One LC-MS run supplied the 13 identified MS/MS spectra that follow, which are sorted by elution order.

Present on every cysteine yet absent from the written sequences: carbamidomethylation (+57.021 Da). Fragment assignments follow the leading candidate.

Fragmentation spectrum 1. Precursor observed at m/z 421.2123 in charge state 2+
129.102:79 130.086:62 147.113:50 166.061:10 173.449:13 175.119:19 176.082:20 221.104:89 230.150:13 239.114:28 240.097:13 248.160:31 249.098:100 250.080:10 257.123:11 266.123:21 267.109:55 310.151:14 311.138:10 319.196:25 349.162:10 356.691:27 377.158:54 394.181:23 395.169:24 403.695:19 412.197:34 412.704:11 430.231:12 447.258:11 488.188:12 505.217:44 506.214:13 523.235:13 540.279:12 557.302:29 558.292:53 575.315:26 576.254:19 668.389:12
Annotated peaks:
  147.113 y1 +K
  248.160 y2 +T
  319.196 y3 +A
  447.258 y4 +Q
  575.315 y5 +Q
  356.691 y6(2+) +H
  267.109 b2 +EH
  395.169 b3 +Q
  523.235 b4 +Q
  129.102 y1-H2O
  130.086 y1-NH3
  230.150 y2-H2O
  430.231 y4-NH3
  557.302 y5-H2O
  558.292 y5-NH3
  249.098 b2-H2O
  377.158 b3-H2O
  505.217 b4-H2O
  576.254 b5-H2O
  239.114 a2
  412.704 parent-NH3(2+)
  257.123 int QQ
  266.123 int HQ
  394.181 int HQQ
Possible peptides:
- EHQQATK	0.99
PTMs: none
Molecular formula: C34H56N12O13
Calculated mass: 840.4090 Da
Bond coverage: 6 of 6
Protein match: Ubiquitin carboxyl-terminal hydrolase 15 (USP15, Q9Y4E8)
Location: 814-820
Order not shown by the fragments: none

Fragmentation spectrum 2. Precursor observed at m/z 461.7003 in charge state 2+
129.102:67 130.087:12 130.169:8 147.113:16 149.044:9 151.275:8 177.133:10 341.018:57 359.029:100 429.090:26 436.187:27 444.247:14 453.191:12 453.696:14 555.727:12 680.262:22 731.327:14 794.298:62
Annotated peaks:
  147.113 y1 +K
  436.187 y3 +CE
  680.262 y5 +ED
  794.298 y6 +N
  129.102 y1-H2O
  130.087 y1-NH3
  453.191 parent-NH3(2+)
Possible peptides:
- KNEDCEK	0.99
PTMs: only the fixed ones
Molecular formula: C35H59N11O16S
Calculated mass: 921.3862 Da
Bond coverage: 4 of 6
Protein match: U3 small nucleolar RNA-associated protein NOL7 (NOL7, Q9UMY1)
Location: 145-151
Order not shown by the fragments: E3-D4, C5-E6

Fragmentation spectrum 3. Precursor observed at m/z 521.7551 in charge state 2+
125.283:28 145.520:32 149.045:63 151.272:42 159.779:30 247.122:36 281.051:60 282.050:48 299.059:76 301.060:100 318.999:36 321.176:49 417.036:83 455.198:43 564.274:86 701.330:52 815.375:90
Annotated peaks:
  564.274 y6
  701.330 y7 +H
  815.375 y8 +N
Possible peptides:
- VQNHSGSSAR	0.90
PTMs: none
Molecular formula: C40H67N17O16
Calculated mass: 1041.4952 Da
Bond coverage: 3 of 9
Protein match: Leukocyte receptor cluster member 8 (LENG8, Q96PV6)
Location: 270-279
Order not shown by the fragments: V1-Q2, S5-R10

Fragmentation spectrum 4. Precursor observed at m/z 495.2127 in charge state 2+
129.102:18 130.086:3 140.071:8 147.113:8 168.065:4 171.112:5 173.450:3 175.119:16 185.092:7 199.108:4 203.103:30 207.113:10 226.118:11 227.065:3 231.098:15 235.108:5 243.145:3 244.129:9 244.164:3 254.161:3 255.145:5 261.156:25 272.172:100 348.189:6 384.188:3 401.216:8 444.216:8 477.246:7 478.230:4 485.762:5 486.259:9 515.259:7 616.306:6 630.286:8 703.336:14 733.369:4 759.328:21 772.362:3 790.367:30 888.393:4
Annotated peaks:
  175.119 y1 +R
  272.172 y2 +P
  515.259 y4 +QD
  630.286 y5 +D
  759.328 y6 +E
  231.098 b2 +TE
  254.161 y2-H2O
  255.145 y2-NH3
  203.103 a2
Possible peptides:
- TEEDQDPR	0.99
PTMs: none
Molecular formula: C38H60N12O19
Calculated mass: 988.4098 Da
Bond coverage: 5 of 7
Protein match: Midasin (MDN1, Q9NU22)
Location: 5234-5241
Order not shown by the fragments: T1-E2, Q5-D6

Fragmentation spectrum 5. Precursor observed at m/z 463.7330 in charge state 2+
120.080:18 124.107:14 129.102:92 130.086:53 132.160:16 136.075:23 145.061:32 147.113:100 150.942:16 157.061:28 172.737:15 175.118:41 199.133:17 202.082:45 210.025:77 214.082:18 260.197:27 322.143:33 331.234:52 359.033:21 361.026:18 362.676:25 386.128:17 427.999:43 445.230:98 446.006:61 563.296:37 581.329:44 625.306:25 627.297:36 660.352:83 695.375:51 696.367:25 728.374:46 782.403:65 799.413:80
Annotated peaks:
  147.113 y1 +K
  260.197 y2 +I
  331.234 y3 +A
  581.329 y5 +SY
  695.375 y6 +N
  782.403 y7 +S
  145.061 b2 +GS
  129.102 y1-H2O
  130.086 y1-NH3
  214.082 b3-H2O
  136.075 immonium Y
Possible peptides:
- GSSNSYAIK	0.99
PTMs: none
Molecular formula: C39H63N11O15
Calculated mass: 925.4505 Da
Bond coverage: 6 of 8
Protein match: Small ribosomal subunit protein uS7 (RPS5, P46782)
Location: 183-191
Order not shown by the fragments: G1-S2, S5-Y6

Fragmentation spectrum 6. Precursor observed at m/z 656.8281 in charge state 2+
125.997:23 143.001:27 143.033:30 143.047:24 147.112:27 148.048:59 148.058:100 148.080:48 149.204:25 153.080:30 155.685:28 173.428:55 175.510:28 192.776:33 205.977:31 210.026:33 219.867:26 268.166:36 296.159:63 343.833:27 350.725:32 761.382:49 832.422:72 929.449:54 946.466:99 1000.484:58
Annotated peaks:
  147.112 y1 +K
  761.382 y6
  832.422 y7 +A
  946.466 y8 +N
  296.159 b3 +(-17.03)-QAL
  929.449 y8-NH3
  1000.484 y9-NH3
  268.166 a3
Possible peptides:
- (-17.03)-QALANANQDKEK	0.90
PTMs: cyclisation to pyroglutamate on the N-terminus
Molecular formula: C54H89N17O21
Calculated mass: 1311.6419 Da
Bond coverage: 5 of 11
Protein match: Bridge-like lipid transfer protein family member 3A (BLTP3A, Q6BDS2)
Location: 1415-1426
Order not shown by the fragments: Q1-L3, N7-E11

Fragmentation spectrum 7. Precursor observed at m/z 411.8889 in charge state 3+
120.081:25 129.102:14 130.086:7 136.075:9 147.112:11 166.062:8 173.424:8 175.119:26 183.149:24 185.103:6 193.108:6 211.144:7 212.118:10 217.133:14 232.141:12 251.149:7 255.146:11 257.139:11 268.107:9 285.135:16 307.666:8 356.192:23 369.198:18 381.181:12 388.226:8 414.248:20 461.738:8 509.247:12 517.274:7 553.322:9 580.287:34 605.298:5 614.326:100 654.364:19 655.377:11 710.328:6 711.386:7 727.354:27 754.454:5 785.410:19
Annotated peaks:
  175.119 y1 +R
  232.141 y2 +G
  369.198 y3 +H
  185.103 y3(2+)
  553.322 y5 +AL
  654.364 y6 +T
  785.410 y7 +M
  461.738 y8(2+) +H
  580.287 b5
Possible peptides:
- TPLHMTALHGR	0.99
PTMs: none
Molecular formula: C53H88N18O14S
Calculated mass: 1232.6448 Da
Bond coverage: 7 of 10
Protein match: Serine/threonine-protein phosphatase 6 regulatory ankyrin repeat subunit A (ANKRD28, O15084)
Location: 308-318
Order not shown by the fragments: T1-L3, A7-L8

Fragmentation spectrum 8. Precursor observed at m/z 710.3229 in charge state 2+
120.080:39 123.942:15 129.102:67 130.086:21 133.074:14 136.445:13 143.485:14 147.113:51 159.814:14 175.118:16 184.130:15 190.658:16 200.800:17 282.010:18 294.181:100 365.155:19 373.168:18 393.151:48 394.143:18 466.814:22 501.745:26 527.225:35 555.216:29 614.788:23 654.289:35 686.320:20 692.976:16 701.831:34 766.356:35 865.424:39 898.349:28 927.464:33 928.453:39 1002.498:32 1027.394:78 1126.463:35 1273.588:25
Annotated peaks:
  147.113 y1 +K
  294.181 y2 +F
  766.356 y6
  865.424 y7 +V
  1002.498 y8 +H
  501.745 y8(2+)
  555.216 b5
  654.289 b6 +V
  898.349 b8 +DE
  1027.394 b9 +E
  1126.463 b10 +V
  129.102 y1-H2O
  130.086 y1-NH3
  614.788 y10-NH3(2+)
  120.080 immonium F
Possible peptides:
- SSQDHVDEEVFK	0.99
PTMs: none
Molecular formula: C60H90N16O24
Calculated mass: 1418.6314 Da
Bond coverage: 7 of 11
Protein match: Serine/threonine-protein kinase RIO1 (RIOK1, Q9BRS2)
Location: 415-426
Order not shown by the fragments: S1-D4, D7-E8

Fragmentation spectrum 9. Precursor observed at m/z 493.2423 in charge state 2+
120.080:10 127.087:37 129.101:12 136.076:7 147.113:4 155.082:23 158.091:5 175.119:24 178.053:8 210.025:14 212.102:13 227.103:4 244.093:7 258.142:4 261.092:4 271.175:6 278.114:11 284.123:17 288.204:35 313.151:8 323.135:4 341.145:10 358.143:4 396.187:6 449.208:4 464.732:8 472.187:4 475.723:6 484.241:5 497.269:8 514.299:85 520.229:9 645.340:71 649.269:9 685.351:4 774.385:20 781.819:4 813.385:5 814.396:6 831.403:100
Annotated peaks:
  175.119 y1 +R
  288.204 y2 +I
  514.299 y4 +PE
  645.340 y5 +M
  774.385 y6 +E
  831.403 y7 +G
  464.732 y8(2+) +P
  155.082 b2 +GP
  212.102 b3 +G
  341.145 b4 +E
  472.187 b5 +M
  158.091 y1-NH3
  271.175 y2-NH3
  497.269 y4-NH3
  813.385 y7-H2O
  323.135 b4-H2O
  127.087 a2
  313.151 a4
  484.241 parent-H2O(2+)
  227.103 int PE
  261.092 int EM
  284.123 int PGE
  358.143 int EMP
Possible peptides:
- GPGEMPEIR	0.99
PTMs: none
Molecular formula: C41H68N12O14S
Calculated mass: 984.4699 Da
Bond coverage: 7 of 8
Protein match: Midasin (MDN1, Q9NU22)
Location: 5547-5555
Order not shown by the fragments: P6-E7

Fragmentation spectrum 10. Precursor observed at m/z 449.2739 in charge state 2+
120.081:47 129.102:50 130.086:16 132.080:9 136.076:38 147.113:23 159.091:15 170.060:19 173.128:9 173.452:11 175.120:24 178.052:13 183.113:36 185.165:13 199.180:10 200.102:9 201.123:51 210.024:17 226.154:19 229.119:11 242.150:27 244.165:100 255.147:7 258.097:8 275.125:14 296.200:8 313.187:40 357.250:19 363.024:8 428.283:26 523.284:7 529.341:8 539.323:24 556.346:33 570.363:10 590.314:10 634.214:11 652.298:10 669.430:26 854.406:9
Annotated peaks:
  147.113 y1 +K
  244.165 y2 +P
  357.250 y3 +L
  428.283 y4 +A
  556.346 y5 +Q
  669.430 y6 +I
  229.119 b2 +EV
  129.102 y1-H2O
  130.086 y1-NH3
  226.154 y2-H2O
  539.323 y5-NH3
  523.284 b5-H2O
  201.123 a2
  313.187 int IQA
Possible peptides:
- EVIQALPK	0.99
PTMs: none
Molecular formula: C41H72N10O12
Calculated mass: 896.5331 Da
Bond coverage: 6 of 7
Protein match: Symplekin (SYMPK, Q92797)
Location: 902-909
Order not shown by the fragments: E1-V2

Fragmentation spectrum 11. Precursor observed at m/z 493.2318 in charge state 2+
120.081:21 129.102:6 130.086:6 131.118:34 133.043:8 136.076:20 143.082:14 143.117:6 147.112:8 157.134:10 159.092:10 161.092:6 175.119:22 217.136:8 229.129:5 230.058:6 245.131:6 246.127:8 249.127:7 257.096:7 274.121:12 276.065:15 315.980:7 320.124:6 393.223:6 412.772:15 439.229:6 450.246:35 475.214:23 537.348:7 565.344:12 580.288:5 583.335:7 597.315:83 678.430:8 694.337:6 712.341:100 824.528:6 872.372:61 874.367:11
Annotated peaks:
  175.119 y1 +R
  393.223 y3 +FA
  450.246 y4 +G
  597.315 y5 +F
  712.341 y6 +D
  872.372 y7 +C
  274.121 b2 +LC
  229.129 y2-NH3
  580.288 y5-NH3
  694.337 y6-H2O
  246.127 a2
  276.065 int CD
  320.124 int DFG
  120.081 immonium F
  133.043 immonium C(cam)
Possible peptides:
- LCDFGFAR	0.99
PTMs: only the fixed ones
Molecular formula: C44H64N12O12S
Calculated mass: 984.4487 Da
Bond coverage: 6 of 7
Order not shown by the fragments: F6-A7

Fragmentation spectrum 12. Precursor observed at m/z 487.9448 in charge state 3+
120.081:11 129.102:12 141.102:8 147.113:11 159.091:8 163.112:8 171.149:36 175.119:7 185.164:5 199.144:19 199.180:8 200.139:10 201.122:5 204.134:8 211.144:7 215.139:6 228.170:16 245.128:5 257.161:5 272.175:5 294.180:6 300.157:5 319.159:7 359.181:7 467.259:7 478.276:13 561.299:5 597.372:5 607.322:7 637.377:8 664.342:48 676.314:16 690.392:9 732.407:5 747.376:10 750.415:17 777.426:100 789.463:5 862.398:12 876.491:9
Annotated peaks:
  147.113 y1 +K
  294.180 y2 +F
  637.377 y5 +PFV
  257.161 b2 +KQ
  597.372 b5 +INI
  129.102 y1-H2O
  120.081 b2-H2O(2+)
  467.259 b4-NH3
Possible peptides:
- KQININNPFVFK	0.90
PTMs: none
Molecular formula: C69H108N18O17
Calculated mass: 1460.8140 Da
Bond coverage: 5 of 11
Protein match: Cleavage and polyadenylation specificity factor subunit 3 (CPSF3, Q9UKF6)
Location: 295-306
Order not shown by the fragments: K1-Q2, I3-I5, P8-V10
Further peaks fit a co-eluting peptide: VVLGEFGVR, 2+, precursor 488.28. Ions: y1 175.119, b2 199.144, y4 478.276, y5 607.322, y6 664.342, y7 777.426, y8 876.491

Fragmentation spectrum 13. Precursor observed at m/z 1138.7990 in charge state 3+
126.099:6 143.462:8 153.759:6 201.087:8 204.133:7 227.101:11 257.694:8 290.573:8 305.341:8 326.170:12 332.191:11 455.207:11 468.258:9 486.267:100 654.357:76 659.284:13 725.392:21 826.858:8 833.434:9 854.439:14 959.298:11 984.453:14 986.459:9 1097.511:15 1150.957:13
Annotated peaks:
  204.133 y2 +GK
  332.191 y4 +GA
  486.267 y6 +PG
  654.357 y8 +PA
  725.392 y9 +A
  854.439 y10 +E
  1097.511 y13 +GGE
  201.087 b2 +EA
  659.284 b6
  984.453 b9 +PEV
  227.101 int PE
  326.170 int PEV
Possible peptides:
- EAELESPEVMPEEEDEDDEDGGEEAPAPGGAGK	0.90
PTMs: none
Molecular formula: C138H208N34O65S
Calculated mass: 3413.3736 Da
Bond coverage: 10 of 32
Protein match: SURP and G-patch domain-containing protein 2 (SUGP2, Q8IX01)
Location: 882-914
Order not shown by the fragments: E1-A2, E3-S6, P7-V9, M10-D20, G21-E23, P26-A27, P28-G29, G30-A31, G32-K33

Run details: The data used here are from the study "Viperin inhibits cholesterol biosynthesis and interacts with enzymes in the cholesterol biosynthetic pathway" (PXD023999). The sample analysed here came from Homo sapiens. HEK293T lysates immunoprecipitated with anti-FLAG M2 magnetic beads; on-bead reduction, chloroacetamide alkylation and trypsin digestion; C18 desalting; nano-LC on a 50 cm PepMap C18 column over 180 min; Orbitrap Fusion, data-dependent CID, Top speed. Conditions of this sample: strain: HEK293T; material: cells; genotype: 3x-FLAG empty vector; treatment: anti-FLAG pull-down; extract: anti-FLAG immunoprecipitation. Cleavage enzyme: trypsin. Measured on Orbitrap Fusion (HCD).